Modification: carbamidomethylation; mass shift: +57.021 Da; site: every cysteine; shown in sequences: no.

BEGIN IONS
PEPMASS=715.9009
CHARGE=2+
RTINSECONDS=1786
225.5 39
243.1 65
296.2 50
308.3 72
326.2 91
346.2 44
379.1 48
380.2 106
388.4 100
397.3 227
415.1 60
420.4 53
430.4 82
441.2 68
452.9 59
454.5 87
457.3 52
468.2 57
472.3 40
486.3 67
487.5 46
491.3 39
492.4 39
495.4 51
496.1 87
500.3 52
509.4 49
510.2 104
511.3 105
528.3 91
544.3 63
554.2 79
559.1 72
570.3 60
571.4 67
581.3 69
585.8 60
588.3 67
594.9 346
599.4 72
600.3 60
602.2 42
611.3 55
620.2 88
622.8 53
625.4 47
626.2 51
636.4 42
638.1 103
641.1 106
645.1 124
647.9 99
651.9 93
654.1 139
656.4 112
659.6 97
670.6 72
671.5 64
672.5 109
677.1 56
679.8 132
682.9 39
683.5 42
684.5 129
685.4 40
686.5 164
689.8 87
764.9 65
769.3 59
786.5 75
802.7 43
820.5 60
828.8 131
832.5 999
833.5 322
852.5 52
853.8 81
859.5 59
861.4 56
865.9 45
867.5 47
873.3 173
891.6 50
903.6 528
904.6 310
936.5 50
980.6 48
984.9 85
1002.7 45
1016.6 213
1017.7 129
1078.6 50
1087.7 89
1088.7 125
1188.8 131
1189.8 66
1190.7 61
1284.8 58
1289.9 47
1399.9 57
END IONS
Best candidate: EITALAPS[Formyl]TMKIK 0.65; alternatively EITALAPST[Formyl]MKIK 0.20
Same sequence; the site is what is uncertain.
Ion assignments (top candidate): b2 243.1, b3-H2O 326.2, y3 388.4, b4-H2O 397.3, b5-H2O 510.2, b5-NH3 511.3, b5 528.3, a6 571.4, b6-H2O 581.3, y11 2+ 594.9, b6 599.4, y7 832.5, y7 M+1 833.5, y8 903.6, y8 M+1 904.6, y9 1016.6, y9 M+1 1017.7, y10 1087.7, y11 1188.8, y11 M+1 1189.8

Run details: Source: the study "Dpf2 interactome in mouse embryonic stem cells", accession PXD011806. The analysed material came from Mus musculus. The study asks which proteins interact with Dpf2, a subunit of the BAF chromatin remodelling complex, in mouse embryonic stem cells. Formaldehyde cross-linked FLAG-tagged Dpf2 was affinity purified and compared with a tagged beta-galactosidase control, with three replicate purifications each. Conditions of this sample: strain: E14; material: embryonic stem cells; extract: formaldehyde cross-linked FLAG affinity purification eluate, all gel bands. Proteins were digested with trypsin. MS/MS on LTQ Orbitrap Velos, fragmentation by CID. The fragment scans are low resolution (about ±0.5 m/z).